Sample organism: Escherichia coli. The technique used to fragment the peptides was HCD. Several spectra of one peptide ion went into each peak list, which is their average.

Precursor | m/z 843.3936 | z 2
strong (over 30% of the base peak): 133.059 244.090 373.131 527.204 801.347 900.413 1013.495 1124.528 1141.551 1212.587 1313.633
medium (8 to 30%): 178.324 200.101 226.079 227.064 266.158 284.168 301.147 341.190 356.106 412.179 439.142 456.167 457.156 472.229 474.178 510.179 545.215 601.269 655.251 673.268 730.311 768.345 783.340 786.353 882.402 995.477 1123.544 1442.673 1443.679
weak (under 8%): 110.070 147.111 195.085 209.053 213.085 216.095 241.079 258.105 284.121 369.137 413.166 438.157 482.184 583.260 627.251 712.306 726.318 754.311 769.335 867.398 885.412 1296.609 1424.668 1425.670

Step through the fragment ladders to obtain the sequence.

Neutral precursor mass: 1684.773 Da, from m/z 843.3936 at charge 2+.

y series, C-terminal end first, starting from the mass of water plus a proton (19.018):
y1 147.111: +128.093 = K
y2 284.168: +137.057 = H
y3 341.190: +57.022 = G
y4 472.229: +131.039 = M
y5 601.269: +129.040 = E
y6 730.311: +129.042 = E
y7 801.347: +71.036 = A
y8 900.413: +99.066 = V
y9 1013.495: +113.082 = L/I
y10 1141.551: +128.056 = Q
y11 1212.587: +71.036 = A
y12 1313.633: +101.046 = T
y13 1442.673: +129.040 = E
Last y ion to MH+: 243.11 = a gap that fits D + K, or G + W (order open)

b-ion ladder, read starting at the N-terminus, from a single proton (1.007):
b2 244.090: +243.083 = a gap that fits D + Q, or E + N, or G + W (order open)
b3 373.131: +129.041 = E
b4 474.178: +101.047 = T
b5 545.215: +71.037 = A
b6 673.268: +128.053 = Q
b7 786.353: +113.085 = L/I

Partial sequence: <gap 243.083>ETAQLVAEEMGHK. Read L as L or I.

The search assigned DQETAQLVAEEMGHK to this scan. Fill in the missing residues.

The gap of 243.083 is DQ, calculated 243.086.
Whole peptide: calculated 1684.773 Da, measured 1684.773.

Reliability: almost certain, 99%
Fragment ions: 110.070 is imm. H, 147.111 is y1, 195.085 is int(GH), 200.101 is int(AQ), 216.095 is a2, 226.079 is b2-H2O, 227.064 is b2-NH3, 244.090 is b2, 258.105 is int(QE), 266.158 is y2-H2O, 284.168 is y2, 301.147 is int(TAQ), 341.190 is y3, 356.106 is b3-NH3, 373.131 is b3, 456.167 is b4-H2O, 457.156 is b4-NH3, 472.229 is y4, 474.178 is b4, 527.204 is b5-H2O, 545.215 is b5, 583.260 is y5-H2O, 601.269 is y5, 673.268 is b6, 712.306 is y6-H2O, 730.311 is y6, 768.345 is b7-H2O, 769.335 is b7-NH3, 783.340 is y7-H2O, 786.353 is b7, 801.347 is y7, 882.402 is y8-H2O, 900.413 is y8, 995.477 is y9-H2O, 1013.495 is y9, 1123.544 is y10-H2O, 1124.528 is y10-NH3, 1141.551 is y10, 1212.587 is y11, 1296.609 is y12-NH3, 1313.633 is y12, 1424.668 is y13-H2O, 1425.670 is y13-H2O isotope, 1442.673 is y13, 1443.679 is y13 isotope